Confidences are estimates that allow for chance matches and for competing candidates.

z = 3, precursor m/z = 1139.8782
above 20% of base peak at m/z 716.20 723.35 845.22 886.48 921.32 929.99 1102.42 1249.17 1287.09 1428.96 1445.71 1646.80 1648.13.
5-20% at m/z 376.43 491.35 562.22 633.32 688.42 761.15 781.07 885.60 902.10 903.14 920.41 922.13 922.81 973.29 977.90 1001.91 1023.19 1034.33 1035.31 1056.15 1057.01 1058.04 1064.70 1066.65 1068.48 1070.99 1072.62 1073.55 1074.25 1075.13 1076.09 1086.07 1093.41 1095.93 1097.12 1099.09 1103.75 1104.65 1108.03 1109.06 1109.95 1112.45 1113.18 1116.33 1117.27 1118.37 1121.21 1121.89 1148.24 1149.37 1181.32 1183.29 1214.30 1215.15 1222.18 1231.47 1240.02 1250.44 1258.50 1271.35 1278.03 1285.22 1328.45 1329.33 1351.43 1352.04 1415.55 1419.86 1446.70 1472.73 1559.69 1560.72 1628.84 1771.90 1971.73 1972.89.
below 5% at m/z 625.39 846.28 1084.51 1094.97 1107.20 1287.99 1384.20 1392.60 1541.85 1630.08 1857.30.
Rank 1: [TMT6plex]-SDQGVEGPGGTGGSGSSPNDPVTNIC[Carbamidomethyl]QAADK[TMT6plex], firm
Modifications: a TMT 6/10/11-plex tag on the N-terminus, carbamidomethylation on C26 and a TMT 6/10/11-plex tag on K31
Calculated monoisotopic mass: 3416.6156 Da
Mass error: -0.8 ppm
Share of listed intensity explained: 69%
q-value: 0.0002
Protein's organism: Homo sapiens
Observed mass: 3416.613 Da
Stretches of unproven order: S1-V5, P8-G9, P18-D20, P21-V22, A29-K31
Assigned peaks:
562.22 → y3
633.32 → y4
761.15 → y5
921.32 → y6
1034.33 → y7
1148.24 → y8
625.39 → y9 2+
1445.71 → y11
723.35 → y11 2+
1771.90 → y14
886.48 → y14 2+
929.99 → y15 2+
973.29 → y16 2+
1001.91 → y17 2+
1102.42 → y20 2+
1181.32 → y22 2+
1258.50 → y24 2+
1287.09 → y25 2+
1351.43 → y26 2+
716.20 → b5
845.22 → b6
902.10 → b7
1056.15 → b9
1113.18 → b10
1214.30 → b11
1271.35 → b12
1328.45 → b13
1415.55 → b14
1559.69 → b16
1646.80 → b17
1249.17 → b25 2+
1428.96 → b28 2+
1231.47 → y9-H2O
1093.41 → y20-H2O 2+
1278.03 → y25-H2O 2+
920.41 → b19-H2O 2+
977.90 → b20-H2O 2+
1076.09 → b22-H2O 2+
1240.02 → b25-H2O 2+
846.28 → b6 isotope
903.14 → b7 isotope
922.13 → y6 isotope
1057.01 → b9 isotope
1149.37 → y8 isotope
1215.15 → b11 isotope
1446.70 → y11 isotope

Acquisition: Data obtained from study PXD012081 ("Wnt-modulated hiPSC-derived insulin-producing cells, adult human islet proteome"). Sample organism: Homo sapiens. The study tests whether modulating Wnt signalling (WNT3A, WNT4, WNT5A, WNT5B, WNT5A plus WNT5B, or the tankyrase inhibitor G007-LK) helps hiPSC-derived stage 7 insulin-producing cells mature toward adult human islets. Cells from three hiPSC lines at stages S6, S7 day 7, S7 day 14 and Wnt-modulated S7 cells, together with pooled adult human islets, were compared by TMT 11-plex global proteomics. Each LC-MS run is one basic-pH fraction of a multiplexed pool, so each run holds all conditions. Sample conditions: run type: fraction series; material: hiPSC-derived pancreatic endocrine cells and adult pancreatic islets (mixed in TMT pool); extract: basic pH reversed-phase peptide fraction. Proteins were digested with trypsin. MS2 spectra: CID, acquired on Orbitrap Fusion. MS2 resolution: low (0.5 m/z tolerance).